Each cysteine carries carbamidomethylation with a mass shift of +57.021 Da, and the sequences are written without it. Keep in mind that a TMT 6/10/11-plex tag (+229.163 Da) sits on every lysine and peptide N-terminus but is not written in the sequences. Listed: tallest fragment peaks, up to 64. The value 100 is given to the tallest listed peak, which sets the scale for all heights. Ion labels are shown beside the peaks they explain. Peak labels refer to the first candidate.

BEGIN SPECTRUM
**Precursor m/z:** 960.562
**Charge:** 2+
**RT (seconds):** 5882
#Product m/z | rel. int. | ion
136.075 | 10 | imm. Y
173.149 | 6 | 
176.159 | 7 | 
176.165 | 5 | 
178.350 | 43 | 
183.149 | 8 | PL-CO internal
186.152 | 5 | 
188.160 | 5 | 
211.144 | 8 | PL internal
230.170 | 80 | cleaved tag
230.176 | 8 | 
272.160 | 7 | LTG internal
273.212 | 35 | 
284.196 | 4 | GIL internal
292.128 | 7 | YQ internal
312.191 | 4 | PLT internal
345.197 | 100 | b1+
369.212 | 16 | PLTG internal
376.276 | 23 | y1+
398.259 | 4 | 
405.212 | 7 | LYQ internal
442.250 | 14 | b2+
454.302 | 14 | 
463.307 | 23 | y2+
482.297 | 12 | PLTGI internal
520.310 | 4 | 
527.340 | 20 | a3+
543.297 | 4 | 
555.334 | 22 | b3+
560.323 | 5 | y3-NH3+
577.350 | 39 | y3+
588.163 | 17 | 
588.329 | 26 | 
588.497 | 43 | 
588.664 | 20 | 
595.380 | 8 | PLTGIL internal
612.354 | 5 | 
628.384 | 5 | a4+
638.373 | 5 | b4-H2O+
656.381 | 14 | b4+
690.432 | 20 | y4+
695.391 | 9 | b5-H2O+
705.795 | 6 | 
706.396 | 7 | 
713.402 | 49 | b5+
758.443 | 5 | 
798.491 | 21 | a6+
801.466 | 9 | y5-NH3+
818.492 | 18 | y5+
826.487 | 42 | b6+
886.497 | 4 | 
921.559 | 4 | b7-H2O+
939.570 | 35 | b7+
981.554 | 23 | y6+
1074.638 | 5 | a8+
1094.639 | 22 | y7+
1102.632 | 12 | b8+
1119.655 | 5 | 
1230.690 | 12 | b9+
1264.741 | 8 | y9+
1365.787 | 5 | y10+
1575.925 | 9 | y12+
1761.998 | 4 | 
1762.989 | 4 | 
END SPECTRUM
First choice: DPLTGILYQINSK
Match confidence: 99%
Intensity explained: 73%
Cleavages seen: 12 of 12
Protein's organism: Mus musculus
Precursor neutral mass: 1919.109 Da

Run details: The study covers Homo sapiens and Mus musculus. The proteins underwent trypsin digestion. Measured on LTQ Orbitrap (HCD).